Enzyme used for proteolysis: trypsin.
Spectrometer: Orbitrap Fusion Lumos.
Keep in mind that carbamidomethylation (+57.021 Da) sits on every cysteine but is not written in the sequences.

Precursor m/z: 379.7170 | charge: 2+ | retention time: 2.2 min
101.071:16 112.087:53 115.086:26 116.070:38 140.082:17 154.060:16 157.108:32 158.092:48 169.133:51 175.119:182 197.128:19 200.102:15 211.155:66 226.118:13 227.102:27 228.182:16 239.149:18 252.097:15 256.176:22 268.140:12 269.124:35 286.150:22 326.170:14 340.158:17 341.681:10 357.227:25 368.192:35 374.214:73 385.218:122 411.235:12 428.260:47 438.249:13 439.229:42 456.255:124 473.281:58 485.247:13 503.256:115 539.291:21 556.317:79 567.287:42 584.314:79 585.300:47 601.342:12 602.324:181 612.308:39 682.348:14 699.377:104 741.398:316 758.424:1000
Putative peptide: RVEAAGR, probability 99%
PTMs: none
Monoisotopic mass: 757.4195 Da
Error: -0.0 ppm
Backbone bonds with an ion: 5 of 6
Ion assignments: 112.087 immonium R-NH3 | 157.108 y1-H2O | 158.092 y1-NH3 | 175.119 y1 | 200.102 AAG internal | 228.182 a2 | 239.149 b2-NH3 | 256.176 b2 | 286.150 y3-NH3 | 357.227 a3 | 368.192 b3-NH3 | 374.214 y4 | 385.218 b3 | 428.260 a4 | 438.249 b4-H2O | 439.229 b4-NH3 | 456.255 b4 | 485.247 y5-H2O | 503.256 y5 | 556.317 a6 | 567.287 b6-NH3 | 584.314 b6 | 585.300 y6-NH3 | 602.324 y6 | 758.424 parent